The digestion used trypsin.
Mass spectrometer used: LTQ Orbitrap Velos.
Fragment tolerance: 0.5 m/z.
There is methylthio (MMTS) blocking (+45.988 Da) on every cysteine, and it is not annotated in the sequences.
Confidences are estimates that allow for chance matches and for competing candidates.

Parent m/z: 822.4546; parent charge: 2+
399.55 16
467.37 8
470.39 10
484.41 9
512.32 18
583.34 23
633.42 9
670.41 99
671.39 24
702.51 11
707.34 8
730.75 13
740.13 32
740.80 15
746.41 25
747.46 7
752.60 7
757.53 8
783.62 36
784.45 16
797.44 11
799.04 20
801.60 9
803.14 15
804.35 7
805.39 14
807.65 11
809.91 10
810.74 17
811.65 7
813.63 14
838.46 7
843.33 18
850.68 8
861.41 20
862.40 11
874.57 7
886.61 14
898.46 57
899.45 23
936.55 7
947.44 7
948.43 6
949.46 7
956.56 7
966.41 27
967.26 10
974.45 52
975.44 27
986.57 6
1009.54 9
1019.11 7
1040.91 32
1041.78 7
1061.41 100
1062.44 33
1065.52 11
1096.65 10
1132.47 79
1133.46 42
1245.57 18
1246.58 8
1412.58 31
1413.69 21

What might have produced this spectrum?
LDVAIAYDLPELVGR
Posterior probability: 99%
Alternative assignments: none in contention

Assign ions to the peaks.
1061.41 y9; 670.41 y6; 1132.47 y10; 898.46 y8; 974.45 b9; 1133.46 y10 M+1; 783.62 y7; 1062.44 y9 M+1; 1412.58 b13; 975.44 b9 M+1; 746.41 b7; 671.39 y6 M+1; 583.34 b6; 899.45 y8 M+1; 1413.69 b13 M+1; 861.41 b8; 1245.57 y11; 512.32 b5; 843.33 b8-H2O; 784.45 y7 M+1; 813.63 p-H2O++; 862.40 b8 M+1; 484.41 a5; 1246.58 y11 M+1; 747.46 b7 M+1; 956.56 b9-H2O